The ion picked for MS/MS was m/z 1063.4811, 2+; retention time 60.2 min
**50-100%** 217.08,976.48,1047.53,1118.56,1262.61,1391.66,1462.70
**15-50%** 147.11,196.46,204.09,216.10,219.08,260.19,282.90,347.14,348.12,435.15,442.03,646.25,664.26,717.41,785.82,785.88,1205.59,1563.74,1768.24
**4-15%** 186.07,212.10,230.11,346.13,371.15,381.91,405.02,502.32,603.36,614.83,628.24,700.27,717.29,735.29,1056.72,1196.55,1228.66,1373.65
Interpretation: SEMSQTAEGSAAGSDNTELLK
Certainty: 0.99
Alternatives: -
PTMs: none
Molecular formula: C84H140N24O38S
Error: -0.2 ppm
Matched intensity: 76%
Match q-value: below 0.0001
Measured neutral mass: 2124.948 Da
Identified fragments: [(147.11, "y(1)"), (260.19, "y(2)"), (502.32, "y(4)"), (603.36, "y(5)"), (717.41, "y(6)"), (976.48, "y(9)"), (1047.53, "y(10)"), (1118.56, "y(11)"), (1205.59, "y(12)"), (1262.61, "y(13)"), (1391.66, "y(14)"), (1462.70, "y(15)"), (1563.74, "y(16)"), (217.08, "b(2)"), (348.12, "b(3)"), (435.15, "b(4)"), (664.26, "b(6)"), (735.29, "b(7)"), (1373.65, "y(14)-H2O"), (646.25, "b(6)-H2O"), (717.29, "b(7)-H2O"), (212.10, "internal QT-H2O"), (216.10, "internal SQ"), (219.08, "internal MS"), (230.11, "internal QT"), (347.14, "internal MSQ")]

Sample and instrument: The sample was taken from Sparus aurata. The sample: material: skin mucus; treatment: hypoxia. Cleavage enzyme: trypsin. The peptides were measured on Q Exactive.